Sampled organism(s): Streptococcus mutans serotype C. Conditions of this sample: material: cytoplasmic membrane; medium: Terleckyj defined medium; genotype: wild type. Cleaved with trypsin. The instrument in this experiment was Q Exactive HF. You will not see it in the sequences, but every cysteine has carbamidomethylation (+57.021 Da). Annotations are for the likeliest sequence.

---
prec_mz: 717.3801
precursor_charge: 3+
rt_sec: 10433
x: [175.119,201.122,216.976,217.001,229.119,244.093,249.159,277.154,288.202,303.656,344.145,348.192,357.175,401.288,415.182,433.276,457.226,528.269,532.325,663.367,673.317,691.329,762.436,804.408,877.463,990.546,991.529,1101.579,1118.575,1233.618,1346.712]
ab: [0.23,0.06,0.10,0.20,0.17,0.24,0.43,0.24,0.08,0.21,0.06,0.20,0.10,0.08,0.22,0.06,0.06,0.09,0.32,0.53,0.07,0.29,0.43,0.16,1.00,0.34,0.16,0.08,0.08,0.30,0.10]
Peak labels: {"y7": 877.463, "y5": 663.367, "y6": 762.436, "a2": 249.159, "y8": 990.546, "y4": 532.325, "y10": 1233.618, "b6": 691.329, "int. DQ": 244.093, "b2": 277.154, "y1": 175.119, "int. AIDD": 415.182, "b3": 348.192, "int. ID": 229.119, "b7": 804.408, "y11": 1346.712, "int. IDQ": 357.175, "y2": 288.202, "y3": 401.288, "y9-NH3": 1101.579, "b6-H2O": 673.317, "int. ID-CO": 201.122, "int. IDDI": 457.226, "int. IDD": 344.145}
Best candidate: YIAIDDIIDQIDVMMLLR
Confidence: near certain
Modified residues: none
Chemical formula: C96H160N22O29S2
Calculated mass: 2149.1163 Da
Intensity explained: 86%
Bonds covered: 13 of 17
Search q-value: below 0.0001
Organism: Streptococcus mutans